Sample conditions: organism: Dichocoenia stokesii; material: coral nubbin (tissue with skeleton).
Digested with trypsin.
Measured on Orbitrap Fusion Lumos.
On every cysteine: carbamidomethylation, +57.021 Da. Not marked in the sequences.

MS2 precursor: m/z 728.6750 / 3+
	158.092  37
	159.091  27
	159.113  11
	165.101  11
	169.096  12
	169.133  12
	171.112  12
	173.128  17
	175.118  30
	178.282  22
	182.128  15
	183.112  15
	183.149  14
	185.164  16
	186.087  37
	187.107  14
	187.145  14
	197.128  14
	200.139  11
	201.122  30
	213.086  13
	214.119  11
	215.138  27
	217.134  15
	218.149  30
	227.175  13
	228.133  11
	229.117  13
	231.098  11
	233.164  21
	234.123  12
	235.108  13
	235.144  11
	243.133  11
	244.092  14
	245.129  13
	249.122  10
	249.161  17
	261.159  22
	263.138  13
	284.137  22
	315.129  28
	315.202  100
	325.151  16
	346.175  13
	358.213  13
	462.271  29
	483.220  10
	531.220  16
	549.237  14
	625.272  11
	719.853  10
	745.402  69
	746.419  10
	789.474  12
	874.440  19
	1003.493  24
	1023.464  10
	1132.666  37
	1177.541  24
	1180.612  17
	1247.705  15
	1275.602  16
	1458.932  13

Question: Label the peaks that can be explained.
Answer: 158.092 [a2], 159.091 [imm(W)], 186.087 [b2], 200.139 [y2-H2O], 201.122 [y2-NH3], 218.149 [y2], 315.129 [b3], 315.202 [y3], 462.271 [y4], 531.220 [b5-H2O], 549.237 [b5], 745.402 [y6], 874.440 [y7], 1003.493 [y8], 1275.602 [y11]

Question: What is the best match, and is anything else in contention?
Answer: NAEFSVNFGSQEEPWFPAK (confidence 0.99)

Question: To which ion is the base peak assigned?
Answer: The signal at m/z 315.202 corresponds to y3, namely the last 3 residues (PAK), charge 1+.

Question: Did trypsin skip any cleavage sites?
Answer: No, none.

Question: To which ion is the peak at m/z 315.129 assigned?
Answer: The ion at m/z 315.129 is b3, corresponding to the first 3 residues (NAE), charge 1+.